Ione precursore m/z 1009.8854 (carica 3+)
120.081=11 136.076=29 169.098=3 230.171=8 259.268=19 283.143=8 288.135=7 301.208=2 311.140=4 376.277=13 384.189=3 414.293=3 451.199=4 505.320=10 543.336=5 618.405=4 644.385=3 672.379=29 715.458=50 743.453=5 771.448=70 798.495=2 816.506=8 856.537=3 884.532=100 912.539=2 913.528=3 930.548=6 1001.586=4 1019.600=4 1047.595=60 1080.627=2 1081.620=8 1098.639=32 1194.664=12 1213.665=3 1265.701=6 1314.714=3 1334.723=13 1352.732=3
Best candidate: (+229.16)-ALEEVIYFASYVVTDPANTPLEK(+229.16)
Estimated probability: 99%
PTMs: a TMT 6/10/11-plex tag on the N-terminus and a TMT 6/10/11-plex tag on K23
Mass error: +2.8 ppm
Backbone bonds with an ion: 20 of 22
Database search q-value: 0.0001
From protein: DNA-directed RNA polymerase subunit beta' (rpoC, P37871)
Location: 124-146
Protein's organism: Bacillus subtilis
Neutral mass: 3026.634 Da
Fragment matches: 120.08 (imm(F)); 136.08 (imm(Y)); 169.10 (int. PA); 230.17 (whole tag); 283.14 (int. PAN); 301.21 (b1); 311.14 (int. YF); 376.28 (y1); 384.19 (int. PANT); 414.29 (b2); 505.32 (y2); 543.34 (b3); 618.41 (y3); 644.39 (a4); 672.38 (b4); 715.46 (y4); 743.45 (a5); 771.45 (b5); 798.50 (y5-H2O); 816.51 (y5); 856.54 (a6); 884.53 (b6); 912.54 (y6-H2O); 913.53 (y6-NH3); 930.55 (y6); 1001.59 (y7); 1019.60 (a7); 1047.60 (b7); 1080.63 (y8-H2O); 1081.62 (y8-NH3); 1098.64 (y8); 1194.66 (b8); 1213.67 (y9); 1265.70 (b9); 1314.71 (y10); 1334.72 (b10-H2O); 1352.73 (b10)

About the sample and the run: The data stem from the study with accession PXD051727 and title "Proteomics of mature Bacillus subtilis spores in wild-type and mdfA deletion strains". Derived from Bacillus subtilis PY79. Digest: trypsin. Measured on Orbitrap Fusion.